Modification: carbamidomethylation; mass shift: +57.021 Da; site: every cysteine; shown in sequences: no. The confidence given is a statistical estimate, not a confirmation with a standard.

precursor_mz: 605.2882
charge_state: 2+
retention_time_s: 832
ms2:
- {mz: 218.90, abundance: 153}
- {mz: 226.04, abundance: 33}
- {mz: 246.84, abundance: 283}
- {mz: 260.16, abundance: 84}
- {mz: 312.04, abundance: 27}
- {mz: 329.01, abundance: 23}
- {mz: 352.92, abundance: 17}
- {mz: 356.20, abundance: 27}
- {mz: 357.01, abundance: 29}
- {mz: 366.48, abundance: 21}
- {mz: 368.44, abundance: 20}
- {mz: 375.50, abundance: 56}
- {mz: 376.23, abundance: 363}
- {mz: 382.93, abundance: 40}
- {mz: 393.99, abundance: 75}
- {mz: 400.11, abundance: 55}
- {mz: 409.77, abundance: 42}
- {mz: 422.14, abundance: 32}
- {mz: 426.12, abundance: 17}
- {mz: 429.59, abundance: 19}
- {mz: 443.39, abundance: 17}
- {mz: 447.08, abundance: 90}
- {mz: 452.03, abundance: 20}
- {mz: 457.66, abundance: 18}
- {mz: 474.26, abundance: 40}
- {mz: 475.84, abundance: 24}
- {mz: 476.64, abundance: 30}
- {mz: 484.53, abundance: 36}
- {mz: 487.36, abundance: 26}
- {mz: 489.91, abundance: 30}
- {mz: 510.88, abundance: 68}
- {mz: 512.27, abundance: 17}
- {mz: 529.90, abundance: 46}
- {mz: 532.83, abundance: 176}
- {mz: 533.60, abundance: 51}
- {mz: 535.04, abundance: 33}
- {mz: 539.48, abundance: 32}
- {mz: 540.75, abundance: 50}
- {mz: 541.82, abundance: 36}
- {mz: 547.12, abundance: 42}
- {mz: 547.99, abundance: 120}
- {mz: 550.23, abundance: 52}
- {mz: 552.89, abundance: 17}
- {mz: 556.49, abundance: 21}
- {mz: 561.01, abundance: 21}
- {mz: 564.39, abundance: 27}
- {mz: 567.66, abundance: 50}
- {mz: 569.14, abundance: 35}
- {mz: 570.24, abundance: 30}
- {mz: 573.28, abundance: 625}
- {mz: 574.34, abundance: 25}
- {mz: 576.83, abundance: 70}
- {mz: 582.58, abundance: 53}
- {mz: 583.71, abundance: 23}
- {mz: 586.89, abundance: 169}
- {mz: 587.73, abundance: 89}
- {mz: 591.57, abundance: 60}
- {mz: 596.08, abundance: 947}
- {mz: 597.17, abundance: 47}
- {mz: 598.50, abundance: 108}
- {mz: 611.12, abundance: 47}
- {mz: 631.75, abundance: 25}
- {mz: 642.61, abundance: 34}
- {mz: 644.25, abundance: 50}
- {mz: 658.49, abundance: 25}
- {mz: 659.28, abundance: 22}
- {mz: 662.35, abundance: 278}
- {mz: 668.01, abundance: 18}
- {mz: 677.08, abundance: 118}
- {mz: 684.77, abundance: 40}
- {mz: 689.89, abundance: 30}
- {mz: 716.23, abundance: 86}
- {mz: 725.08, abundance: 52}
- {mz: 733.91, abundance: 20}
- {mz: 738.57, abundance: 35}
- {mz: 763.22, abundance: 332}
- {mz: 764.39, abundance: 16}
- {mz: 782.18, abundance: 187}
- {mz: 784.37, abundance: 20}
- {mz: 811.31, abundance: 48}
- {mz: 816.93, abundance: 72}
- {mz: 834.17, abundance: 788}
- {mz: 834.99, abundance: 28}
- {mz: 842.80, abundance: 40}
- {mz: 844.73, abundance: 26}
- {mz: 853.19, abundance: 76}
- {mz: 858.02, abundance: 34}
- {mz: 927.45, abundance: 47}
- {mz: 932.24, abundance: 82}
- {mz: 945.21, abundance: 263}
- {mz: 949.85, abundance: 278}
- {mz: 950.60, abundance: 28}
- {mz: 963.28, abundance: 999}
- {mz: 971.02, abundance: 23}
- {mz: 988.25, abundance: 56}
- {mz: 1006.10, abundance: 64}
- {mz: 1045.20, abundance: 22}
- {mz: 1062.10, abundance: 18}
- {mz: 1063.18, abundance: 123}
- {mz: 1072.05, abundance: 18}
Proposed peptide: M[+15.9949]VEATEGTDLK
How sure: 99%
PTMs: oxidation on M1 | Chemical formula: C49H84N12O21S | Error: +2.0 ppm | Explained intensity: 56% | Bond coverage: 7 of 10 | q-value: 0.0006 | Protein match: Triosephosphate isomerase (tpiA, A0A2T5IN60) | Protein positions: 50-60
Marked peaks: y2 at 260.16, y5 at 532.83, y6 at 662.35, y7 at 763.22, y8 at 834.17, y9 at 963.28, b2 at 246.84, b3 at 376.23, b4 at 447.08, b5 at 547.99, b6 at 677.08, b10 at 1063.18, y3-H2O at 357.01, y9-H2O at 945.21, b7-H2O at 716.23, b9-H2O at 932.24, a2 at 218.90, p-H2O 2+ at 596.08, y7 isotope at 764.39

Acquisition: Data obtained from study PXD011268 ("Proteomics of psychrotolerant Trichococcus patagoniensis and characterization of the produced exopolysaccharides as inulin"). The biological material was derived from Trichococcus patagoniensis. The study examines cold adaptation in the psychrotolerant bacterium Trichococcus patagoniensis, which grows best at 30 °C but can grow below 0 °C and produces exopolysaccharide in the cold. Proteomes of cells grown at 0 °C and 30 °C were compared in quadruplicate cultures. Each sample was split into 4 gel slices, and the exopolysaccharide was characterised. Sample conditions: strain: DSM 18806T; material: cells; treatment: growth at 30 °C; extract: French press lysate, in-gel tryptic digest; fraction: gel slice d. The digest was prepared with trypsin. Instrument and fragmentation method: LTQ Orbitrap, CID. Expect fragment mass errors of up to 0.5 m/z.